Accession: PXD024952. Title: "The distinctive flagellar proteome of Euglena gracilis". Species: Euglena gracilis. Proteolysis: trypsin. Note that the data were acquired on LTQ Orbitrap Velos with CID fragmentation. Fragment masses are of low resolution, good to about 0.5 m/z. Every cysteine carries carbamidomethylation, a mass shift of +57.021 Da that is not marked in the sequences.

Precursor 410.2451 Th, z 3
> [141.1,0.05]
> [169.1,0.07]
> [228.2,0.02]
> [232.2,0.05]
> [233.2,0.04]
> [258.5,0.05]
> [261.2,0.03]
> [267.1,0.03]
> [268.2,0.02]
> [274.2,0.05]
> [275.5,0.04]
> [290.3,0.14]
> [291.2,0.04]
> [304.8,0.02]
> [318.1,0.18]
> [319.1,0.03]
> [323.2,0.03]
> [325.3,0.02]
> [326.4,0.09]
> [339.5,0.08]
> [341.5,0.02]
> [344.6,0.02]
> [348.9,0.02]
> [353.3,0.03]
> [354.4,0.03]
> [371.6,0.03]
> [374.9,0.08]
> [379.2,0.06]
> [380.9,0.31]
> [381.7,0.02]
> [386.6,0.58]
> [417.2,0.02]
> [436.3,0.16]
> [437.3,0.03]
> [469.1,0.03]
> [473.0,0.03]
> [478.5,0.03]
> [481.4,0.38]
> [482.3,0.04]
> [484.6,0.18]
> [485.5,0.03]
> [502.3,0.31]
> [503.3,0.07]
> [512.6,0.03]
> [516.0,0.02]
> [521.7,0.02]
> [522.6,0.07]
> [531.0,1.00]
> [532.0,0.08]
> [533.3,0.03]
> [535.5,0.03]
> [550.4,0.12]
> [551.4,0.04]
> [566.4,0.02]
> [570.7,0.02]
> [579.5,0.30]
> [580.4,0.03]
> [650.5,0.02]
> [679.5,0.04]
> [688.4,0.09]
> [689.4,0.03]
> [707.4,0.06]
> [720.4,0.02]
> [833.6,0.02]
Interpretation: APVKIGINGFGR (0.99)
Calculated mass: 1227.7088 Da; Intensity explained: 51%; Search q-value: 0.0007; Measured neutral mass: 1227.713 Da
Interpreted peaks: 232.2 -> y2, 436.3 -> y4, 550.4 -> y5, 720.4 -> y7, 481.4 -> y9 2+, 531.0 -> y10 2+, 579.5 -> y11 2+, 386.6 -> y11 3+, 169.1 -> b2, 566.4 -> b6, 679.5 -> b7, 533.3 -> y5-NH3, 141.1 -> a2, 437.3 -> y4 isotope, 551.4 -> y5 isotope